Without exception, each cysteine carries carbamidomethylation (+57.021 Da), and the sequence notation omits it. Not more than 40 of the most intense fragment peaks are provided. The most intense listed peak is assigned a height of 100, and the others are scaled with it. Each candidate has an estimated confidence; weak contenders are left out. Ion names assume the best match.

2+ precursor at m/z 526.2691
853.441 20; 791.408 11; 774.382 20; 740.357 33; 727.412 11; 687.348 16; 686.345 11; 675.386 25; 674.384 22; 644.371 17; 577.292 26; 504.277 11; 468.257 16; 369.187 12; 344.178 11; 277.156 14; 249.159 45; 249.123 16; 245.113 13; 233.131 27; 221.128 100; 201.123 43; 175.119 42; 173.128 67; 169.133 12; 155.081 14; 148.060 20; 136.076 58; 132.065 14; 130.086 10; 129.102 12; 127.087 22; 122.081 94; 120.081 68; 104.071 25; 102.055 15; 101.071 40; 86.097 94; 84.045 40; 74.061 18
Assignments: 175.12 is y1, 644.37 is y5, 791.41 is y6, 727.41 is y6-CH4SO, 774.38 is y6-NH3, 233.13 is a2, 84.05 is immonium E-H2O, 86.10 is immonium L/I, 102.06 is immonium E
Assignment: M[Oxidation]IM[Oxidation]LELNR [90%]
Modifications: oxidation on M1 and oxidation on M3; Theoretical neutral mass: 1050.5202 Da; Explained intensity: 23%; Backbone bonds with an ion: 3 of 7

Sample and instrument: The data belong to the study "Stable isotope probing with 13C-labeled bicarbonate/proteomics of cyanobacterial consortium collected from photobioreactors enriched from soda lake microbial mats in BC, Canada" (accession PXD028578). The sample was sourced from Phormidium sp. OSCR. The sample: material: cell pellet; treatment: 13C-bicarbonate (2% 13C); setting: stirred photobioreactor, 16:8 h light:dark. The proteins had been digested by trypsin. Instrument used: Q Exactive. Fragmentation used: HCD.